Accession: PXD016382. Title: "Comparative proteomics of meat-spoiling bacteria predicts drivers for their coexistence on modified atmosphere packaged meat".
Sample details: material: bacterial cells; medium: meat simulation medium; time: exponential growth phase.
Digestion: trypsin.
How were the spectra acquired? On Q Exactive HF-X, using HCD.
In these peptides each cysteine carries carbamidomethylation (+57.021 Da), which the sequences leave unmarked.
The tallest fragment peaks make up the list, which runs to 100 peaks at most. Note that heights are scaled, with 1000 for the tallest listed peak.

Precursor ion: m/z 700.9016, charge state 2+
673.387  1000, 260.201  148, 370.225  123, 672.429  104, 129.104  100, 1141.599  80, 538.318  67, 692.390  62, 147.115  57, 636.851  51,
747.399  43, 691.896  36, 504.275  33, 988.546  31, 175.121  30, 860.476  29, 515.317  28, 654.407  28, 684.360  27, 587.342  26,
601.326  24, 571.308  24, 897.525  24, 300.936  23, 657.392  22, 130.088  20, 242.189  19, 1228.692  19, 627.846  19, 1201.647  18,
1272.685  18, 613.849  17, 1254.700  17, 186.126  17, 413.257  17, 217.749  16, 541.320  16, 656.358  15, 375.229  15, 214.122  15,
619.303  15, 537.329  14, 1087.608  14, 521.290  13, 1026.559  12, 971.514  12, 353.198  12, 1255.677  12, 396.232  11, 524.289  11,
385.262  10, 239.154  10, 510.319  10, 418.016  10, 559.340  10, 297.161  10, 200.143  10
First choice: KANVQIKDEDLK
Match confidence: 99%
Mods: none
Formula: C60H105N17O21
Mass error: +15.4 ppm
Intensity explained: 39%
Protein match: Foldase protein PrsA (prsA, A0AAW9K2S6)
Position in protein: 268-279
Species: Carnobacterium maltaromaticum
Observed mass: 1399.789 Da
Order taken from the database: none
Fragment annotation: y1-H2O at 129.104, y1-NH3 at 130.088, y1 at 147.115, b2 at 200.143, y2-H2O at 242.189, y2 at 260.201, b3-NH3 at 297.161, y3 at 375.229, a4 at 385.262, b4-NH3 at 396.232, b4 at 413.257, y4 at 504.275, b5-NH3 at 524.289, b5 at 541.320, b10^2 at 571.308, y10^2 at 601.326, y5 at 619.303, b11^2 at 627.846, y11^2 at 636.851, b6 at 654.407, precursor-H2O^2 at 691.896, precursor-NH3^2 at 692.390, y6 at 747.399, y7 at 860.476, b8 at 897.525, y8-NH3 at 971.514, y8 at 988.546, b9 at 1026.559, y9 at 1087.608, b10 at 1141.599, y10 at 1201.647, b11 at 1254.700, y11-NH3 at 1255.677, y11 at 1272.685